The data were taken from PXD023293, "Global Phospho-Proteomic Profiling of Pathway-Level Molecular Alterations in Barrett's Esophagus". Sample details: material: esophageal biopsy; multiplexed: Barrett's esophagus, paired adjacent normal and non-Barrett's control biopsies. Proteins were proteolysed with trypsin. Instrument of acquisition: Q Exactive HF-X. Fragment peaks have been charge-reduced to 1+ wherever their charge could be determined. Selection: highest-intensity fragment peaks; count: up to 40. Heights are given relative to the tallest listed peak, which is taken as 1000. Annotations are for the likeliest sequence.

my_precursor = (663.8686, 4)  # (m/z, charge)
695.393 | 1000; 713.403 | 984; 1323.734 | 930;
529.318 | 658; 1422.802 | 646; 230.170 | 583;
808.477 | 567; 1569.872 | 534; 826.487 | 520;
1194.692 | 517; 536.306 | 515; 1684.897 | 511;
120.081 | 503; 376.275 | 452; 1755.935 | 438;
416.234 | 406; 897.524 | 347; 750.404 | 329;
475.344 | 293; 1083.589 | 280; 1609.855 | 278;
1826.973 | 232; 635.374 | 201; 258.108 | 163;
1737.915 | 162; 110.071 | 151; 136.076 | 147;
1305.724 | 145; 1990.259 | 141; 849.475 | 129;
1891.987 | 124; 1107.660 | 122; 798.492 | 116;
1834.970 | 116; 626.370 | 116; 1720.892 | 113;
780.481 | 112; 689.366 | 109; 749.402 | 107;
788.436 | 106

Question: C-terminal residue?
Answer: K (lysine).

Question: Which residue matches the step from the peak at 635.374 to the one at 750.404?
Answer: The two peaks differ by 115.030; this matches aspartate (D), residue mass 115.027.

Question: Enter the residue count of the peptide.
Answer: 18 amino acid residues.

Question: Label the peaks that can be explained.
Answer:
376.275	y1 +K[TMT6plex]
536.306	y2 +C[Carbamidomethyl]
635.374	y3 +V
750.404	y4 +D
1107.660	y5 +K[TMT6plex]
1194.692	y6 +S
1323.734	y7 +E
1422.802	y8 +V
1569.872	y9 +F
1684.897	y10 +D
1755.935	y11 +A
1826.973	y12 +A
416.234	b2 +[TMT6plex]-AD
529.318	b3 +L
626.370	b4 +P
713.403	b5 +S
826.487	b6 +L
897.524	b7 +A
1083.589	b9 +AD
1305.724	y7-H2O
1737.915	y11-H2O
695.393	b5-H2O
808.477	b6-H2O
798.492	a6
258.108	internal-AAD
689.366	internal-ESK[TMT6plex]D
120.081	immonium F
230.170	tag ion

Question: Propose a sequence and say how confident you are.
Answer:
1. [TMT6plex]-ADLPSLAADFVESK[TMT6plex]DVC[Carbamidomethyl]K[TMT6plex] - 0.99

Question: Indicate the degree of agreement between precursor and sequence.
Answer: Referenced to the computed m/z of 663.8685, the error is +0.2 ppm.

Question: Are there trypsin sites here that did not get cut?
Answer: Yes: after K14 (1 in all).

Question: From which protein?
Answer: Albumin (ALB, P02768), residues 324 to 341.

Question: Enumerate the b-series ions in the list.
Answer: b2, b3, b4, b5, b6, b7 and b9.